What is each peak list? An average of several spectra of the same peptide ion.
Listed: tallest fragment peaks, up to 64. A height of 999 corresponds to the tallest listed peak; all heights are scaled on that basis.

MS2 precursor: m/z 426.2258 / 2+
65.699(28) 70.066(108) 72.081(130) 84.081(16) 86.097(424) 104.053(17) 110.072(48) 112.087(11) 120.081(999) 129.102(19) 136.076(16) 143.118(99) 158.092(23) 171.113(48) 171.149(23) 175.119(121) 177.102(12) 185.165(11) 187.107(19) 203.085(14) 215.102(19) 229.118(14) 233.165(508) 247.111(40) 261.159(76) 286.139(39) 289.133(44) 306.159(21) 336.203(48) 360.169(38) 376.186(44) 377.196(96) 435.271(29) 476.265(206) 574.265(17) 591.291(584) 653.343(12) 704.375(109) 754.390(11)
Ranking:
1. FLDVAMR | 99%
Formula: C38H62N10O10S
Theoretical neutral mass: 850.4371 Da
Bonds covered: 6 of 6
Source protein: Asparagine synthetase B [glutamine-hydrolyzing] (asnB, P22106)
Residues: 409-415
Organism: Escherichia coli
Residues the ladder does not order: none
What each peak is:
120.081,Imm-F
591.291,y5
233.165,a2
86.097,Imm-L/I
476.265,y4
72.081,Imm-V
175.119,y1
704.375,y6
143.118,int VA-CO
377.196,y3
261.159,b2
171.113,int VA
376.186,b3
289.133,y2-NH3
286.139,int DVA
360.169,y3-NH3
158.092,y1-NH3
306.159,y2
215.102,int DV
187.107,int DV-CO
574.265,y5-NH3
104.053,Imm-M
229.118,int LD
203.085,int AM
112.087,Imm-R-NH3

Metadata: The sample derives from Escherichia coli. For these spectra the fragmentation method was HCD.